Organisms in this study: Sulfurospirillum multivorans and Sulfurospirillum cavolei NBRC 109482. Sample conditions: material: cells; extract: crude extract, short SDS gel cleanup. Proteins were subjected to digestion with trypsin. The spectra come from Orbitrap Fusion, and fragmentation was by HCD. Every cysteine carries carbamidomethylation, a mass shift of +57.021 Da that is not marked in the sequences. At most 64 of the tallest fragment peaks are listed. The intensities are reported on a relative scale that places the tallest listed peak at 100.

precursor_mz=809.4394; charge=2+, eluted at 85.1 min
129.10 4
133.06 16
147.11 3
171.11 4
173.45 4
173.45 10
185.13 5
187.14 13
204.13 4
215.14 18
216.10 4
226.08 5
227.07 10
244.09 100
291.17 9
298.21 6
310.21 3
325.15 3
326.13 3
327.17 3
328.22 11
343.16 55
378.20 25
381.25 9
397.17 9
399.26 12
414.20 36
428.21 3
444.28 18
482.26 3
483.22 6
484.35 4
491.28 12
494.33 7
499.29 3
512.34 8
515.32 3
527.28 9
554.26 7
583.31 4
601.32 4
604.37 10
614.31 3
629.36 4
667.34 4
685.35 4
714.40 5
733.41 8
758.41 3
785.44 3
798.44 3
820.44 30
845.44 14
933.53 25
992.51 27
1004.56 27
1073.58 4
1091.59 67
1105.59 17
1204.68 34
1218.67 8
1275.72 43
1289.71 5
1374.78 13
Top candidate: DQVALSALSELLSSGK
Conf.: confident, 99%
Next best: -
Mods: none | Calculated monoisotopic mass: 1616.8621 Da | Explained intensity: 70% | Bonds covered: 14 of 15 | Protein's organism: Sulfurospirillum multivorans | Residues the ladder does not order: D1-Q2
Assigned peaks: 147.11 -> y1 +K; 204.13 -> y2 +G; 291.17 -> y3 +S; 378.20 -> y4 +S; 491.28 -> y5 +L; 604.37 -> y6 +L; 733.41 -> y7 +E; 820.44 -> y8 +S; 933.53 -> y9 +L; 1004.56 -> y10 +A; 1091.59 -> y11 +S; 1204.68 -> y12 +L; 1275.72 -> y13 +A; 1374.78 -> y14 +V; 244.09 -> b2 +DQ; 343.16 -> b3 +V; 414.20 -> b4 +A; 527.28 -> b5 +L; 614.31 -> b6 +S; 685.35 -> b7 +A; 798.44 -> b8 +L; 129.10 -> y1-H2O; 1073.58 -> y11-H2O; 629.36 -> y13-H2O 2+; 226.08 -> b2-H2O; 227.07 -> b2-NH3; 325.15 -> b3-H2O; 326.13 -> b3-NH3; 397.17 -> b4-NH3; 667.34 -> b7-H2O; 216.10 -> a2; 499.29 -> a5; 171.11 -> internal VA; 185.13 -> internal AL
Looks chimeric with: TLLALIFSENAPSLK, 2+, precursor 808.97. Ions: 215.14 -> b2; 328.22 -> b3; 399.26 -> b4; 444.28 -> y4; 512.34 -> b5; 515.32 -> y5; 758.41 -> y7; 845.44 -> y8; 992.51 -> y9; 1105.59 -> y10; 1218.67 -> y11; 1289.71 -> y12